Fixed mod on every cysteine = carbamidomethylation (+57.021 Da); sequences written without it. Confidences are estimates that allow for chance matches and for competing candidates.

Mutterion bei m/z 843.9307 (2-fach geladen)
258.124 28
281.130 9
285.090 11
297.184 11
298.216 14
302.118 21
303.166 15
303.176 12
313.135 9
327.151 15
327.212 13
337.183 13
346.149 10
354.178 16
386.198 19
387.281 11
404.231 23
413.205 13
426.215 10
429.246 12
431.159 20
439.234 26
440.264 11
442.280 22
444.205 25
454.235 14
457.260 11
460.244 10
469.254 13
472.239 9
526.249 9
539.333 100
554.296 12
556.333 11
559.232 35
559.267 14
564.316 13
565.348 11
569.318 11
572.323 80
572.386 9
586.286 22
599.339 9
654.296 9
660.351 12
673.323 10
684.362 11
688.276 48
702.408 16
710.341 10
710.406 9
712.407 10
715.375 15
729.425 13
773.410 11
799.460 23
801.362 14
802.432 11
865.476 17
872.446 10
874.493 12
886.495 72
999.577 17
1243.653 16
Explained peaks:
572.323 → y5
886.495 → y8
688.276 → b5
559.232 → b4
258.124 → b2
444.205 → b3
404.231 → y3
799.460 → y7
431.159 → int(WDE)
999.577 → y9
1243.653 → y11
715.375 → y12 2+
801.362 → b6
457.260 → y4-H2O
426.215 → int(PAWA)
Match: AWWDEISARPAWAK
Est. probability: 99%
Elemental formula: C80H111N21O20; Error: +9.1 ppm; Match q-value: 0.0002; Taxon: Hordeum vulgare; Precursor neutral mass: 1685.847 Da

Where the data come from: This sample is of Hordeum vulgare origin. Sample conditions: strain: Morex. Proteins were subjected to digestion with trypsin. Instrument | maXis.